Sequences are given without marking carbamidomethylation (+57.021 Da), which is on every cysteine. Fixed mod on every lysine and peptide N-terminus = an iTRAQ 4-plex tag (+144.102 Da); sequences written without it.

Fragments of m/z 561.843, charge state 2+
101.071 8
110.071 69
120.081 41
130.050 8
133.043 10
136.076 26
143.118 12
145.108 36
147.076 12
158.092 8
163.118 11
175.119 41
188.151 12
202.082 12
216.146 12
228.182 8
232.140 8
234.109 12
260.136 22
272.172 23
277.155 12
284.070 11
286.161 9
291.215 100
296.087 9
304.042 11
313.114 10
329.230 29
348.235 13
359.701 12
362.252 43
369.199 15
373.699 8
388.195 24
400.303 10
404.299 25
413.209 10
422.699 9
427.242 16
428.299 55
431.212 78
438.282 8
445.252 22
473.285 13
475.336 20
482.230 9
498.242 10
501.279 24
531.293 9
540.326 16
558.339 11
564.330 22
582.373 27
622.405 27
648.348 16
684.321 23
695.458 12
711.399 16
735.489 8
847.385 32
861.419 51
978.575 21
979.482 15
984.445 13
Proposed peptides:
- DQLFIAK - 0.99
Mods: only the fixed ones
Chemical formula: C47[13C]6H87N11[15N]2O13
Calculated mass: 1121.6688 Da
Cleavages seen: 6 of 6
Neutral mass: 1121.671 Da
Order taken from the database: none
Explained peaks: [(291.215, "y1"), (362.252, "y2"), (120.081, "imm(F)"), (145.108, "cleaved tag"), (622.405, "y4"), (388.195, "b2"), (501.279, "b3"), (260.136, "b1"), (475.336, "y3"), (648.348, "b4"), (473.285, "a3"), (232.140, "a1"), (101.071, "imm(Q)"), (735.489, "y5")]

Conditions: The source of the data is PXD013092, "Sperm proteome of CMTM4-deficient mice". This sample is of Mus musculus origin. Conditions of this sample: material: sperm; itraq mix: Cmtm4 knockout and wild type. The digestion used trypsin. Instrument for these spectra: Q Exactive.